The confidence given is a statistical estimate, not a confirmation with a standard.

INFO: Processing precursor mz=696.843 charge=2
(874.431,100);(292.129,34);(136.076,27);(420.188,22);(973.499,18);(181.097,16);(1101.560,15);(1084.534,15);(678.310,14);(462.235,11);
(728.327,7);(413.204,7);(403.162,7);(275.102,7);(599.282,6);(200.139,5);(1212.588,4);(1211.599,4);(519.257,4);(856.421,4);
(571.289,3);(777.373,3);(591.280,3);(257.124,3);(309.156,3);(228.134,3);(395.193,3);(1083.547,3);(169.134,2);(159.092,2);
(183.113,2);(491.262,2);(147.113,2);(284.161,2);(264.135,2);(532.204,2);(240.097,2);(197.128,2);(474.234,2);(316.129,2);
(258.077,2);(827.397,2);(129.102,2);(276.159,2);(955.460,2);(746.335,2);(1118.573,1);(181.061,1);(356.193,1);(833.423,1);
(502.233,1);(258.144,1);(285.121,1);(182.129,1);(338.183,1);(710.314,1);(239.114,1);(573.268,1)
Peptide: YQQVPVSEWEK - 99%
Formula: C64H93N15O20 | Bonds covered: 9 of 10 | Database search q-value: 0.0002 | Precursor neutral mass: 1391.671 Da | Stretches of unproven order: Y1-Q2
What each peak is: y1 at 147.113, y2 at 276.159, y3 at 462.235, y4 at 591.280, y5 at 678.310, y6 at 777.373, y7 at 874.431, y8 at 973.499, y9 at 1101.560, b2 at 292.129, b3 at 420.188, b4 at 519.257, y1-H2O at 129.102, y2-H2O at 258.144, y4-H2O at 573.268, y7-H2O at 856.421, y9-H2O at 1083.547, y9-NH3 at 1084.534, y10-H2O at 1211.599, y10-NH3 at 1212.588, b2-NH3 at 275.102, b3-NH3 at 403.162, b4-NH3 at 502.233, b5-NH3 at 599.282, a2 at 264.135, a4 at 491.262, int(VP-CO) at 169.134, int(VP) at 197.128, int(QV-CO) at 200.139, int(QV) at 228.134, int(QQ) at 257.124, int(PVS) at 284.161, int(EW) at 316.129, int(QQV) at 356.193, int(PVSE) at 413.204, int(SEWE) at 532.204, int(PVSEWE) at 728.327, imm(Y) at 136.076, imm(W) at 159.092

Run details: Species listed for the study: Spodoptera frugiperda and Trichoplusia ni. Proteolysis: trypsin. Peaks come from MaxQuant's processed lists, in which most multiply charged fragments are given as 1+.